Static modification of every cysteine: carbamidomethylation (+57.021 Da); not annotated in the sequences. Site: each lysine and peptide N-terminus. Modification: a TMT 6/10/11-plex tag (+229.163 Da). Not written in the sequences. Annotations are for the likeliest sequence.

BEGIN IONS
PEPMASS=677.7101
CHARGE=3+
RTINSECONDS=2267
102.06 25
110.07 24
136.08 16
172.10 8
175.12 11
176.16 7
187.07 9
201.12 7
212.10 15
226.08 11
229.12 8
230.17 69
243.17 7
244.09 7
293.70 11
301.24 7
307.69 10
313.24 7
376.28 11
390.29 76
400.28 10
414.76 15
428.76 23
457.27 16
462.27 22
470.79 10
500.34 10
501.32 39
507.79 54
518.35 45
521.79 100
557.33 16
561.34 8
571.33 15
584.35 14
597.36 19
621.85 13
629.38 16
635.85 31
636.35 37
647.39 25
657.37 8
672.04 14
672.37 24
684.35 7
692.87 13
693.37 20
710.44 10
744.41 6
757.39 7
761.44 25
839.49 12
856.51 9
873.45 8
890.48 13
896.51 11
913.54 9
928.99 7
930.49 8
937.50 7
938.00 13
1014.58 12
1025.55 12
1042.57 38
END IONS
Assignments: none made
Best hit: unidentified
Precursor neutral mass: 2030.108 Da

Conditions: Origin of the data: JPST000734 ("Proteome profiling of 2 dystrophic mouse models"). Sampled organism(s): Mus musculus. Conditions of this sample: strain: C57BL/6 background; material: tibialis anterior muscle; health: mixed: healthy and Duchenne muscular dystrophy models; time: 16 weeks of age; multiplexed genotypes: wild type, mdx, mdx52 (3 mice each); fraction: IEF fraction 66. Digestion enzyme: trypsin. Precursors were fragmented using HCD; instrument: Q Exactive.